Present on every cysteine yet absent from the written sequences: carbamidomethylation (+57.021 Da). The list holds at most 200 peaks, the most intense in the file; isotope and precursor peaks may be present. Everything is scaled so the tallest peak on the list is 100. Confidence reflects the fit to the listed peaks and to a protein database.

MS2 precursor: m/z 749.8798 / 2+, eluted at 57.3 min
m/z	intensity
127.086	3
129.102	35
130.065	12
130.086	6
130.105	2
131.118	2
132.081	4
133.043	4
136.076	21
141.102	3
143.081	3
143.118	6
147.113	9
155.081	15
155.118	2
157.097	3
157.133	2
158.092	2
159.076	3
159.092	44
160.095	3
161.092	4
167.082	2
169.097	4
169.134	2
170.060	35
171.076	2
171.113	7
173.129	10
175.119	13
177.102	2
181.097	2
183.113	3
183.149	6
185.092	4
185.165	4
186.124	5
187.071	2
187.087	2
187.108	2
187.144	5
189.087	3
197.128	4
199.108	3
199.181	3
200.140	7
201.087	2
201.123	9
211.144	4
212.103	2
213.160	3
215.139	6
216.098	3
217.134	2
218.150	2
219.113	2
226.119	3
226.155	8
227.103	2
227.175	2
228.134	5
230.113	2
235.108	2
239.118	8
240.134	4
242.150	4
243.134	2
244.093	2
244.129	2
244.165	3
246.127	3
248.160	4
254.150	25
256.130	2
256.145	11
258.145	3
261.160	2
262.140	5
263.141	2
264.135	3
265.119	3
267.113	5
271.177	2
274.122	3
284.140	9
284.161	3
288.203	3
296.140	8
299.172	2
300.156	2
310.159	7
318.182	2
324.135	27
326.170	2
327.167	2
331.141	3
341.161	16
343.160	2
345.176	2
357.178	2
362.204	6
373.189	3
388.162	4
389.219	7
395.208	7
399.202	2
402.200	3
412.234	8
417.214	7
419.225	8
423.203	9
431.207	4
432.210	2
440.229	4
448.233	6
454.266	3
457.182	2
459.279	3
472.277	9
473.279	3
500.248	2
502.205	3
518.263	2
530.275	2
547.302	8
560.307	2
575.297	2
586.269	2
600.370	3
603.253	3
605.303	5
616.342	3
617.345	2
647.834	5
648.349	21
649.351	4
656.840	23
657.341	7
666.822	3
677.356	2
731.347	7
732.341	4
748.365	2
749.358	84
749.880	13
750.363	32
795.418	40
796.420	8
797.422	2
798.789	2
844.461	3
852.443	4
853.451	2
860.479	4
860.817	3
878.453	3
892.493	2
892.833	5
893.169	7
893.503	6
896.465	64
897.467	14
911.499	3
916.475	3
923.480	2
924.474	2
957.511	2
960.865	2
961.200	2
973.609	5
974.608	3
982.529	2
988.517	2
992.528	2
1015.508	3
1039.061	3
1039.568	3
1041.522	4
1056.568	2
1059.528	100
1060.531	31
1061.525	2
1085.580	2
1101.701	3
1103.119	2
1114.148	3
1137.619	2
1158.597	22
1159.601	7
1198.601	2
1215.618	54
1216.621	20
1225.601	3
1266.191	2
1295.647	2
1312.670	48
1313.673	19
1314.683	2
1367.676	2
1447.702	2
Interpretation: WPGVYTFTVCLR
Match confidence: very strong
PTMs: only the fixed ones | Chemical formula: C71H103N17O17S | Calculated mass: 1497.7439 Da | Precursor error: +0.8 ppm | Backbone bonds with an ion: 11 of 11 | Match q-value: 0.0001 | From protein: RE14391p (Sec63, Q9VS57) | Species: Drosophila melanogaster
Fragment ions: 1059.528 [y8], 896.465 [y7], 1215.618 [y10], 1312.670 [y11], 159.092 [immonium W], 795.418 [y6], 129.102 [int. GV-CO], 1060.531 [y8 isotope], 254.150 [int. PGV], 656.840 [y11++], 1158.597 [y9], 648.349 [y5], 136.076 [immonium Y], 1216.621 [y10 isotope], 1313.673 [y11 isotope], 341.161 [b3], 155.081 [int. PG], 897.467 [y7 isotope], 749.880 [prec++], 175.119 [y1], 256.145 [a2], 173.129 [int. TV-CO], 284.140 [b2], 201.123 [int. TV], 547.302 [y4], 412.234 [a4], 796.420 [y6 isotope], 657.341 [y11++ isotope], 1159.601 [y9 isotope], 417.214 [int. PGVY], 448.233 [y3], 647.834 [y11-H2O++], 440.229 [b4], 133.043 [immonium C(cam)], 649.351 [y5 isotope], 1041.522 [y8-H2O], 431.207 [y3-NH3], 157.097 [int. GV], 878.453 [y7-H2O], 183.113 [int. TV-H2O], 246.127 [int. CL-CO], 127.086 [int. PG-CO], 274.122 [int. CL], 373.189 [int. VCL], 288.203 [y2], 265.119 [int. YT], 160.095 [immonium W isotope], 518.263 [int. PGVYT], 158.092 [y1-NH3], 263.141 [int. VY], 130.105 [int. GV-CO isotope], 1198.601 [y10-NH3], 271.177 [y2-NH3], 1314.683 [y11 2nd isotope], 1295.647 [y11-NH3], 797.422 [y6 2nd isotope], 432.210 [y3-NH3 isotope]

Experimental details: The sample derives from Drosophila melanogaster. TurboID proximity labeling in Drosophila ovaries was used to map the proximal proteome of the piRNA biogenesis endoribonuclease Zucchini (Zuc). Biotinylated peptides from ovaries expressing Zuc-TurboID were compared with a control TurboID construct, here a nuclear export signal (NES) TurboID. Sample details: material: ovary; genotype: transgenic Zucchini-TurboID; treatment: bait: Zucchini-TurboID; extract: streptavidin-enriched biotinylated peptides. The sample was digested using trypsin. Measured on Orbitrap Eclipse (HCD).